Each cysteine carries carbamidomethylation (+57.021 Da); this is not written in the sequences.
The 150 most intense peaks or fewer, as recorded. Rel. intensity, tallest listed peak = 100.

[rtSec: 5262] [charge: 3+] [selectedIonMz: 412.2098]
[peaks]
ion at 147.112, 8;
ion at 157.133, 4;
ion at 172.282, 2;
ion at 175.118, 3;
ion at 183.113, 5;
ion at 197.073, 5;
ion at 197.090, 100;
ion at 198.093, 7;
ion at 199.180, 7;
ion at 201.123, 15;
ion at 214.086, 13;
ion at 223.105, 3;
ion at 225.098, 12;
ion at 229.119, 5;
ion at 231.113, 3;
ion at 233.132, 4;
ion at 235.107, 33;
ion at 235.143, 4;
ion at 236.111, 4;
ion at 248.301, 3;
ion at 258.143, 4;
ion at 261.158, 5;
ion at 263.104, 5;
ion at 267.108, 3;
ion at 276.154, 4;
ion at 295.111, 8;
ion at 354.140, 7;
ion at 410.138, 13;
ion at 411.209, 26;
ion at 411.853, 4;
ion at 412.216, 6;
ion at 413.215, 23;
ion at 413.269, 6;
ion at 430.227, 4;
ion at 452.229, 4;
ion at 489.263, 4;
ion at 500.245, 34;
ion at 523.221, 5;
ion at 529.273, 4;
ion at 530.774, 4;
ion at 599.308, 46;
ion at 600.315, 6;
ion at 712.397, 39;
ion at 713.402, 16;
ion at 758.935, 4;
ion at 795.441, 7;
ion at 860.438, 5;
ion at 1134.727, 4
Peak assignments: 147.112 y1 +K, 276.154 y2 +E, 500.245 y4 +SH, 599.308 y5 +V, 712.397 y6 +I, 430.227 y7^2 +M(+15.99), 229.119 b2 +LD, 523.221 b4 +FM(+15.99), 258.143 y2-H2O, 201.123 a2, 354.140 internal SHE, 410.138 internal DFM(+15.99), 600.315 y5 M+1, 713.402 y6 M+1
Putative IDs:
  LDFM(+15.99)IVSHEK [99%]
Monoisotopic mass: 1233.6064 Da
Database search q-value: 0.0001
Protein match: Protein translocase subunit SecD (secD, Q6MKZ2)
Stretches of unproven order: L1-D2, S7-H8

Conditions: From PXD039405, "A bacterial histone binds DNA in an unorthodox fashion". Conditions of this sample: organism: Bdellovibrio bacteriovorus; material: cells; extract: whole cell extract; method: Q Exactive, HCD, 120 min gradient. Digested with trypsin. Which fragmentation method? HCD.